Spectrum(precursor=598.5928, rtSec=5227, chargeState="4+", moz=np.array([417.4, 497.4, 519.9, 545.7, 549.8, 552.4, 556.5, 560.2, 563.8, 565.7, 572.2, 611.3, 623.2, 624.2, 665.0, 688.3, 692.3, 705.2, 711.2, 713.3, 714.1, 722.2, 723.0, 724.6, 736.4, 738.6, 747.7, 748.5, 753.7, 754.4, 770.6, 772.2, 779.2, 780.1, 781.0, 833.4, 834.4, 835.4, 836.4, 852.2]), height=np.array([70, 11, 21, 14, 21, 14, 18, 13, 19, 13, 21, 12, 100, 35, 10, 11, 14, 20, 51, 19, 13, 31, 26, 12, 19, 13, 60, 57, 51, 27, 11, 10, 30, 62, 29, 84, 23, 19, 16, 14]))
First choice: K(+4.03)QGLEQFINK(+4.03)VAGHPLAQNER(+6.02)
Certainty: 99%
Chemical formula: C98[13C]6H161[2H]8N33O31
Monoisotopic mass: 2390.3366 Da
Explained intensity: 55%
Backbone bonds with an ion: 10 of 20
Organism: Homo sapiens
Measured neutral mass: 2390.342 Da
Residues whose order the peaks leave open: Q2-E5, N9-V11, A12-H14, Q18-R21
Annotated peaks: 552.4: y4+; 623.2: y5+; 736.4: y6+; 833.4: y7+; 417.4: y7++; 549.8: y10++; 722.2: y13++; 779.2: y14++; 753.7: y20+++; 560.2: b5+; 688.3: b6+; 780.1: b14++; 711.2: b13++ or y19+++; 624.2: y5+ isotope; 834.4: y7+ isotope

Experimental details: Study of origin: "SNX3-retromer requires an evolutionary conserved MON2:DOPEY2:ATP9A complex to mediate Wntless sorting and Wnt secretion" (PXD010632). Species: Homo sapiens. Experimental condition: strain: RPE-1; material: cell lysate; extract: GFP nanotrap immunoprecipitation; silac channels: GFP (light), GFP-SNX3 (medium), GFP-SNX12 (heavy). Proteins were cut into peptides with trypsin. The fragmentation method was CID, and the measurements were made on LTQ Orbitrap Velos. Expect fragment mass errors of up to 0.5 m/z.